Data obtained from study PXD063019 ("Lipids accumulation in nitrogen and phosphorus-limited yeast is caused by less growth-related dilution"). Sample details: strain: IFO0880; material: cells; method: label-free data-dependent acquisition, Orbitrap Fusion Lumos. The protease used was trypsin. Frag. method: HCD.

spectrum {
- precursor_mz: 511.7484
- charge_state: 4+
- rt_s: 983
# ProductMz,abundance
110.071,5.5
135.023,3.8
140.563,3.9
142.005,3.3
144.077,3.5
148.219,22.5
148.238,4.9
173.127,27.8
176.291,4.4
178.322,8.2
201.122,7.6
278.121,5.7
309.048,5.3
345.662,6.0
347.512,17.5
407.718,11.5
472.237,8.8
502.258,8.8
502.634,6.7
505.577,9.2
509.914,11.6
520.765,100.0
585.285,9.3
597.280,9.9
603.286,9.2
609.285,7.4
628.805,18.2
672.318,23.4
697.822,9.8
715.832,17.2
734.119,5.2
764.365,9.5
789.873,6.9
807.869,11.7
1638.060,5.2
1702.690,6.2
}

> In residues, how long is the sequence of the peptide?
It has 19 residues.

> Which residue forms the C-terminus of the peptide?
R, that is, arginine.

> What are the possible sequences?
SIQTSPSSSEPESSTAHRR
Confidence: 99%
Alternative assignments: none found

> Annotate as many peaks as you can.
ion	m/z
y9(2+)	520.765
a2	173.127
y12(2+)	672.318
y11(2+)	628.805
y9(3+)	347.512
y13(2+)	715.832
y15(2+)	807.869
y14(3+)	509.914
y7(2+)	407.718
b6-NH3	597.280
y14(2+)	764.365
y10(2+)	585.285
y8(2+)	472.237
b2	201.122
immonium H	110.071